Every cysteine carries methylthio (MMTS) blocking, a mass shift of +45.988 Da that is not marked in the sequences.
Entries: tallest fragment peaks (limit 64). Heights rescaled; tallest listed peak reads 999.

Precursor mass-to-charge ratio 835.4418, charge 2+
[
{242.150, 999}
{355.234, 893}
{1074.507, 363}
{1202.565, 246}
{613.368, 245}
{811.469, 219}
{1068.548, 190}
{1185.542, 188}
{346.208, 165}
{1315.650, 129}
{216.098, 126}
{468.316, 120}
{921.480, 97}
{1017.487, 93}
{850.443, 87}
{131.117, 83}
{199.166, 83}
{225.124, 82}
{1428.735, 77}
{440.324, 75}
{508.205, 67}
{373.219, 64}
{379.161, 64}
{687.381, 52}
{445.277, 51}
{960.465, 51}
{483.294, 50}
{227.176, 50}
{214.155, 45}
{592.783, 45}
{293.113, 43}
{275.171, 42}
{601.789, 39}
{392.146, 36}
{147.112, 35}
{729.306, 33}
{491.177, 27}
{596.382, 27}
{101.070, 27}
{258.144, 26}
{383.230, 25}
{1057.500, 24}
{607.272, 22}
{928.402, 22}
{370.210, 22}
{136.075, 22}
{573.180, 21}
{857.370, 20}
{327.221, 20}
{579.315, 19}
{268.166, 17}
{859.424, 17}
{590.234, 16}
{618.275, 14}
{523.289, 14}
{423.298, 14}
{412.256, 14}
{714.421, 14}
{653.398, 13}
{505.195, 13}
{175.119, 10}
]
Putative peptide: LQLIQGGCPTPAVAQK [very high]
PTMs: only the fixed ones
Mass error: -0.1 ppm
Observed mass: 1668.869 Da
Order not fixed by the main ion series: L1-Q2, P11-A12
Assigned peaks:
Q immonium: 101.070
y1: 147.112
a2: 214.155
b2-NH3: 225.124
internal LI: 227.176
b2: 242.150
y2-NH3: 258.144
internal PAV: 268.166
y2: 275.171
y3: 346.208
b3: 355.234
internal AVAQ: 370.210
internal LIQG: 412.256
a4: 440.324
y4: 445.277
b4: 468.316
internal QLIQ: 483.294
y12-H2O++: 592.783
b5: 596.382
y12++: 601.789
y6: 613.368
b6: 653.398
y7: 714.421
y8: 811.469
b8: 859.424
y9: 960.465
y10: 1017.487
y11: 1074.507
y12-NH3: 1185.542
y12: 1202.565
y13: 1315.650
y14: 1428.735

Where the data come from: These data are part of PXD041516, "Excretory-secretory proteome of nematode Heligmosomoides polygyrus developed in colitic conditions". Source organism: Heligmosomoides polygyrus bakeri. L4 larvae collected 6 days post infection, cultured in vitro by sex; excretory-secretory proteins trypsin digested; LC-MS/MS on LTQ Orbitrap Elite (HCD); Mascot search against NCBInr Nematoda. For digestion, trypsin was used. For these measurements the instrument was LTQ Orbitrap Elite.